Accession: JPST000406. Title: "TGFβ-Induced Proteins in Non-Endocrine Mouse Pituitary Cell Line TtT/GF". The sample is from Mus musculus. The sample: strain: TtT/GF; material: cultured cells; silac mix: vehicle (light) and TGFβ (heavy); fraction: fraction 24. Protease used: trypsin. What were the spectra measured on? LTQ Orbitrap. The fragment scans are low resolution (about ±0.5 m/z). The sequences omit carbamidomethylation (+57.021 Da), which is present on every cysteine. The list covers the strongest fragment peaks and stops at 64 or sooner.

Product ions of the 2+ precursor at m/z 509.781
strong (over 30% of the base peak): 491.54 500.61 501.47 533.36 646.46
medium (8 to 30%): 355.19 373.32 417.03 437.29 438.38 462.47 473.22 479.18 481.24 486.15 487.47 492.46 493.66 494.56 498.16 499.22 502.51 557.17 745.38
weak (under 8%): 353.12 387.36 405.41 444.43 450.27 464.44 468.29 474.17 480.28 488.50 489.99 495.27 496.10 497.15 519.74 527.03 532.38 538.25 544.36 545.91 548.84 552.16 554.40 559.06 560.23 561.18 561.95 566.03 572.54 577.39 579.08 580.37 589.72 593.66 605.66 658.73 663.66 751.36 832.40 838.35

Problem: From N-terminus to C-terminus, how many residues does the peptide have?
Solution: 9 amino acid residues.

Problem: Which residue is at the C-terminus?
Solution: Arginine (R).

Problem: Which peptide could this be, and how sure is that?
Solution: WSVLAGHSR(+6) - 99%

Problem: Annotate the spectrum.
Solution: 405.41 [y3] | 462.47 [y4] | 533.36 [y5] | 646.46 [y6] | 745.38 [y7] | 417.03 [y8^2] | 373.32 [b3] | 486.15 [b4] | 751.36 [b7] | 838.35 [b8] | 355.19 [b3-18] | 468.29 [b4-18] | 500.61 [parent-18^2]

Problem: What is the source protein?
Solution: Talin-1 (Tln1, P26039), residues 1630 to 1638.